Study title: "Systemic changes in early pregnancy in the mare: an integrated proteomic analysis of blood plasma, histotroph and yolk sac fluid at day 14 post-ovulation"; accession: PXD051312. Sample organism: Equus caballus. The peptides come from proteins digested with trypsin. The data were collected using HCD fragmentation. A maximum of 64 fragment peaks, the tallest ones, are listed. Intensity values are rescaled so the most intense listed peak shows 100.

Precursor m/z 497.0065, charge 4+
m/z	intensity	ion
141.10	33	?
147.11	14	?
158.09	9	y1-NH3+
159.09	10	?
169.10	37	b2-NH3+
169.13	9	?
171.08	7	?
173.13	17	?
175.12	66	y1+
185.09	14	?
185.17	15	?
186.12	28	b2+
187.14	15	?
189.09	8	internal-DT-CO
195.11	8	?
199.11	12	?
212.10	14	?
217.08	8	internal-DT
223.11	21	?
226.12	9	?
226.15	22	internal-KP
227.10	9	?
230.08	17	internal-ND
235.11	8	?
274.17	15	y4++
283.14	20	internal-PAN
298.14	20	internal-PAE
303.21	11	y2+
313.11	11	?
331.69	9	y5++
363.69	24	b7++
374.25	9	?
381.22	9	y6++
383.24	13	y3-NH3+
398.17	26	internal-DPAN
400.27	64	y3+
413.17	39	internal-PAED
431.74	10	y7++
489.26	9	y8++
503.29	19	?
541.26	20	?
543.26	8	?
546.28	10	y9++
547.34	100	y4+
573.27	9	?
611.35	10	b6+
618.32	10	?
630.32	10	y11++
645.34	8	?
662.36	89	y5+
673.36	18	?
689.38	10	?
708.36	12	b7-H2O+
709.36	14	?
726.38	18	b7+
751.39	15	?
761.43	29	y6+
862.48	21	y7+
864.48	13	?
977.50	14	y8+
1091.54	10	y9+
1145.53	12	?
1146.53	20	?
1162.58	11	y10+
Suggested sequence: GKKPAEDPANDTVDFPKR, 0.99
Molecular formula: C86H137N25O29 | Precursor error: -2.3 ppm | Share of listed intensity explained: 66% | Protein's organism: Equus caballus | Observed mass: 1983.997 Da